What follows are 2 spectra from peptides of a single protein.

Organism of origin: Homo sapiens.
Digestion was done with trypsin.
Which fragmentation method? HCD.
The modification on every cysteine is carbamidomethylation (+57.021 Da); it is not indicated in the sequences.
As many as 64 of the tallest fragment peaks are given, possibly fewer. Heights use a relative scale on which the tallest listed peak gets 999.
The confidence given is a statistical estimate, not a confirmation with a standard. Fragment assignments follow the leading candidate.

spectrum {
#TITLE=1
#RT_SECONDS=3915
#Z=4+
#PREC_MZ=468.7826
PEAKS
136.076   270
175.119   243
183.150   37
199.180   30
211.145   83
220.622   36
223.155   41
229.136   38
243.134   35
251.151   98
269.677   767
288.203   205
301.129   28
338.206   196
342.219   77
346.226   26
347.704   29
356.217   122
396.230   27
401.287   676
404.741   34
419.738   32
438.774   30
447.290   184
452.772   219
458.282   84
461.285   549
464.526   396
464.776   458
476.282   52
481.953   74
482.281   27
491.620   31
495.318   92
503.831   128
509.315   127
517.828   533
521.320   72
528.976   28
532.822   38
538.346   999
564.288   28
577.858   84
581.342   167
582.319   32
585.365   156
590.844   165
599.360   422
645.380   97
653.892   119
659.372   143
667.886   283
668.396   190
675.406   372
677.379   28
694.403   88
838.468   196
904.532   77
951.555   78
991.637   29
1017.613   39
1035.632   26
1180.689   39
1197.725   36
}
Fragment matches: 175.12 = y1 +R; 288.20 = y2 +L; 401.29 = y3 +L; 538.35 = y4 +H; 269.68 = y4²⁺; 675.41 = y5 +H; 338.21 = y5²⁺; 838.47 = y6 +Y; 419.74 = y6²⁺; 951.56 = y7 +I; 476.28 = y7²⁺; 532.82 = y8²⁺ +L; 581.34 = y9²⁺ +P; 356.22 = b2 +(+43.01)-RR; 243.13 = b3²⁺ +E; 404.74 = b6²⁺ +LLP; 461.29 = b7²⁺ +L; 517.83 = b8²⁺ +I; 599.36 = b9²⁺ +Y; 667.89 = b10²⁺ +H; 528.98 = b12³⁺ +HL; 521.32 = y4-NH3; 694.40 = b5-NH3; 347.70 = b5-NH3²⁺; 396.23 = b6-NH3²⁺; 904.53 = b7-NH3; 452.77 = b7-NH3²⁺; 1017.61 = b8-NH3; 509.32 = b8-NH3²⁺; 1180.69 = b9-NH3; 590.84 = b9-NH3²⁺; 659.37 = b10-NH3²⁺; 464.53 = precursor-NH3⁴⁺; 183.15 = int(LP-CO); 211.15 = int(LP); 223.16 = int(HL-CO); 251.15 = int(HL); 301.13 = int(YH); 136.08 = immonium Y; 464.78 = precursor-NH3⁴⁺+i
Assignment: (+43.01)-RRELLPLIYHHLLR
Posterior probability: 0.99

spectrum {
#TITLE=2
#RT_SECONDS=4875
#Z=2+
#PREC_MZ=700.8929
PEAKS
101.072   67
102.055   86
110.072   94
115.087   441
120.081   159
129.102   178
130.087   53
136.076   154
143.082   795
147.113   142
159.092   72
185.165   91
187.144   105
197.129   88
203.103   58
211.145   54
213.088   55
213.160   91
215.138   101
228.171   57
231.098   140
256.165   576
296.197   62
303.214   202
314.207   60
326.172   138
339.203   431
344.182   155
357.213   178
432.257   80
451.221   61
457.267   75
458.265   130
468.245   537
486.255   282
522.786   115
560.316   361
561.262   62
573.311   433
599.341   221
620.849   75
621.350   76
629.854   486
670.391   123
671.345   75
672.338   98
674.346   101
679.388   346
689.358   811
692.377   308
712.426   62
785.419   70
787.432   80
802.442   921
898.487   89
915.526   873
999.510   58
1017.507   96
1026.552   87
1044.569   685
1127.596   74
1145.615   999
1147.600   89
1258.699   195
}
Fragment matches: 147.11 = y1 +K; 303.21 = y2 +R; 432.26 = y3 +E; 560.32 = y4 +Q; 689.36 = y5 +E; 802.44 = y6 +L; 915.53 = y7 +L; 458.27 = y7²⁺; 1044.57 = y8 +E; 522.79 = y8²⁺; 1145.62 = y9 +T; 573.31 = y9²⁺; 1258.70 = y10 +L; 629.85 = y10²⁺; 143.08 = b1 +(+43.01)-V; 256.17 = b2 +L; 357.21 = b3 +T; 486.26 = b4 +E; 599.34 = b5 +L; 712.43 = b6 +L; 129.10 = y1-H2O; 130.09 = y1-NH3; 671.35 = y5-H2O; 672.34 = y5-NH3; 785.42 = y6-NH3; 1026.55 = y8-H2O; 1127.60 = y9-H2O; 620.85 = y10-H2O²⁺; 339.20 = b3-H2O; 468.25 = b4-H2O; 115.09 = a1; 228.17 = a2; 692.38 = precursor-NH3²⁺; 187.14 = int(LT-CO); 197.13 = int(LT-H2O); 203.10 = int(TE-CO); 213.09 = int(TE-H2O); 215.14 = int(LT); 231.10 = int(TE); 326.17 = int(LTE-H2O); 344.18 = int(LTE); 457.27 = int(LTEL); 101.07 = immonium Q; 102.06 = immonium E; 621.35 = y10-H2O²⁺+i
Assignment: (+43.01)-VLTELLEQERK
Posterior probability: 0.99

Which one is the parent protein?
Treacle protein (TCOF1, Q13428).

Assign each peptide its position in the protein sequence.
RRELLPLIYHHLLR (7-20), VLTELLEQERK (1318-1328).

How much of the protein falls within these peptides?
25 of 1488 amino acid residues (2%).